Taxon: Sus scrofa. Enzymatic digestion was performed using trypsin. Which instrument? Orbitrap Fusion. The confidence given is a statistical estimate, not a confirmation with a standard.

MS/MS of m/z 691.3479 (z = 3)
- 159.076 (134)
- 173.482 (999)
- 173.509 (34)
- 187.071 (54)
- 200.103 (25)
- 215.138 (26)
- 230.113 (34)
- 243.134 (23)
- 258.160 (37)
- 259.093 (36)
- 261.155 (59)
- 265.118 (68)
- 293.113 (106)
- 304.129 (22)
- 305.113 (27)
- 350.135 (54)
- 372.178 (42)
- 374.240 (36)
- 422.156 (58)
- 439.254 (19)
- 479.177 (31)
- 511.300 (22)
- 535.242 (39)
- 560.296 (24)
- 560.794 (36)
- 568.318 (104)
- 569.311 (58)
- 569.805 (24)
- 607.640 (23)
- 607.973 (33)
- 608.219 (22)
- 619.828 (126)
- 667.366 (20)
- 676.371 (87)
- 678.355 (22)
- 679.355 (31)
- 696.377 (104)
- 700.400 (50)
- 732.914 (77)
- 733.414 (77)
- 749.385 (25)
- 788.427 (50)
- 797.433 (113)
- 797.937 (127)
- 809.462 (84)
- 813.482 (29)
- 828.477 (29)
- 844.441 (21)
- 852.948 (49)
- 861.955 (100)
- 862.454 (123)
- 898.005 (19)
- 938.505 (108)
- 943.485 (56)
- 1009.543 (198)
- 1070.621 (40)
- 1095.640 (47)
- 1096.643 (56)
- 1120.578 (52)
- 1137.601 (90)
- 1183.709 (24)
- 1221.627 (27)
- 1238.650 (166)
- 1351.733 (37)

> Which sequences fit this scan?
DAYEELLTQAEIQGHINK
Certainty: very high

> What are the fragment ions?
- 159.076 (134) a2
- 173.482 (999) unassigned
- 173.509 (34) unassigned
- 187.071 (54) b2
- 200.103 (25) int(QA)
- 215.138 (26) int(LT)
- 230.113 (34) int(TQ)
- 243.134 (23) int(EL)
- 258.160 (37) unassigned
- 259.093 (36) int(EE)
- 261.155 (59) y2
- 265.118 (68) int(YE-CO)
- 293.113 (106) int(YE)
- 304.129 (22) unassigned
- 305.113 (27) unassigned
- 350.135 (54) b3
- 372.178 (42) int(EEL)
- 374.240 (36) y3
- 422.156 (58) int(YEE)
- 439.254 (19) unassigned
- 479.177 (31) b4
- 511.300 (22) y4
- 535.242 (39) int(YEEL)
- 560.296 (24) y10-H2O++
- 560.794 (36) y10-NH3++
- 568.318 (104) y5
- 569.311 (58) unassigned
- 569.805 (24) unassigned
- 607.640 (23) unassigned
- 607.973 (33) unassigned
- 608.219 (22) b5
- 619.828 (126) y11++
- 667.366 (20) y12-H2O++
- 676.371 (87) y12++
- 678.355 (22) unassigned
- 679.355 (31) y6-NH3
- 696.377 (104) y6
- 700.400 (50) unassigned
- 732.914 (77) y13++
- 733.414 (77) y13++ M+1
- 749.385 (25) unassigned
- 788.427 (50) y14-H2O++
- 797.433 (113) y14++
- 797.937 (127) y14++ M+1
- 809.462 (84) y7
- 813.482 (29) unassigned
- 828.477 (29) unassigned
- 844.441 (21) unassigned
- 852.948 (49) y15-H2O++
- 861.955 (100) y15++
- 862.454 (123) y15++ M+1
- 898.005 (19) unassigned
- 938.505 (108) y8
- 943.485 (56) y16++
- 1009.543 (198) y9
- 1070.621 (40) unassigned
- 1095.640 (47) unassigned
- 1096.643 (56) unassigned
- 1120.578 (52) y10-NH3
- 1137.601 (90) y10
- 1183.709 (24) unassigned
- 1221.627 (27) y11-NH3
- 1238.650 (166) y11
- 1351.733 (37) y12

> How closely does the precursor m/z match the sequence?
The calculated m/z is 691.3480, so the error is -0.2 ppm.